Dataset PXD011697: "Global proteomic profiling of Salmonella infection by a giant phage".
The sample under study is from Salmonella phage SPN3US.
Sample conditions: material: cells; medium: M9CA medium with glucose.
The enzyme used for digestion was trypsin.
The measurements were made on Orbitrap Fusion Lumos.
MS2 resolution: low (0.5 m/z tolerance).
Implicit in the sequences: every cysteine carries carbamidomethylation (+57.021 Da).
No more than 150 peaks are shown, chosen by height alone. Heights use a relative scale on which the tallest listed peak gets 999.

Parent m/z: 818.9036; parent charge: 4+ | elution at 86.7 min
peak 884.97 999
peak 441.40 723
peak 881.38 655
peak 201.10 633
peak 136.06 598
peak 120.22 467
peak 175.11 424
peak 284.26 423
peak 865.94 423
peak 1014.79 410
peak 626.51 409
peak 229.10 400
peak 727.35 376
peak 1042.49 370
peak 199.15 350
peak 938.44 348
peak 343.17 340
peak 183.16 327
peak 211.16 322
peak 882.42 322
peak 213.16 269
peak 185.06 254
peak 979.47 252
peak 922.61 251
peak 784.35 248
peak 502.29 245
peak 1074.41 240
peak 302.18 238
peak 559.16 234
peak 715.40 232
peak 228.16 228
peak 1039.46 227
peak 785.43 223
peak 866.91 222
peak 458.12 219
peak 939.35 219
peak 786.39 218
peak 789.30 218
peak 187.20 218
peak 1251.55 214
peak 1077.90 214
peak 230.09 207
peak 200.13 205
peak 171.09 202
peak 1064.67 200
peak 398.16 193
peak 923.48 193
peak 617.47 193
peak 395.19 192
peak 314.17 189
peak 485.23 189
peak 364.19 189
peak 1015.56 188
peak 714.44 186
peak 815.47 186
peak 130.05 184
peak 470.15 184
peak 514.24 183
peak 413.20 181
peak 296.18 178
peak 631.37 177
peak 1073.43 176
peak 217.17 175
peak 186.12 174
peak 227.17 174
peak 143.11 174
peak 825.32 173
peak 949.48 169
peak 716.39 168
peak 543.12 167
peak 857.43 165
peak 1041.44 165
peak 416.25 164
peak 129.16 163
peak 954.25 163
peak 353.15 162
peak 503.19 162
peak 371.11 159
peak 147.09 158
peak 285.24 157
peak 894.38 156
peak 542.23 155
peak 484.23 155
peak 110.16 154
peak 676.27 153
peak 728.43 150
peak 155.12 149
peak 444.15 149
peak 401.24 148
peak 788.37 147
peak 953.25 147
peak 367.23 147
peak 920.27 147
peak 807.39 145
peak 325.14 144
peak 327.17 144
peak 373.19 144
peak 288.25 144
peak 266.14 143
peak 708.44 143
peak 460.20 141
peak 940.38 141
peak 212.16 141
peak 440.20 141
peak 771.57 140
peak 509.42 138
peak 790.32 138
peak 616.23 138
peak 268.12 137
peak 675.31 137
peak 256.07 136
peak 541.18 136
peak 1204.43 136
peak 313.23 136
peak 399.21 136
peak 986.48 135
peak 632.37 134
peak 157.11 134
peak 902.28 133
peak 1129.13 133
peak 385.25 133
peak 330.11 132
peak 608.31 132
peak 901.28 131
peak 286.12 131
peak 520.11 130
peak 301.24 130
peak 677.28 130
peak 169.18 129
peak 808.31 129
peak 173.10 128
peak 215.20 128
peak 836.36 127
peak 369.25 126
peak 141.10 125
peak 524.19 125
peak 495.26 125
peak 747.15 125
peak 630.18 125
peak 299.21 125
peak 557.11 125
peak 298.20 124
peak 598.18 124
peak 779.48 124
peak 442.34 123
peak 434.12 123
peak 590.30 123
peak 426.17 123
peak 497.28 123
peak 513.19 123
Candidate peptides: {"(ac)-DANDTGSTDVQVALLTAQINHLQGHFAEHK": "70%"}
Measured neutral mass: 3271.585 Da
Assignments: y1 = 147.09 | y2 = 284.26 | y3 = 413.20 | y4 = 484.23 | y5 = 631.37 | y7 = 825.32 | y15²⁺ = 865.94 | y18²⁺ = 1014.79 | b2 = 229.10 | b3 = 343.17 | b4 = 458.12 | b5 = 559.16 | b6 = 616.23 | b2-H2O = 211.16 | a2 = 201.10 | a1 or y1-NH3 = 130.05 | imm. H = 110.16 | imm. F = 120.22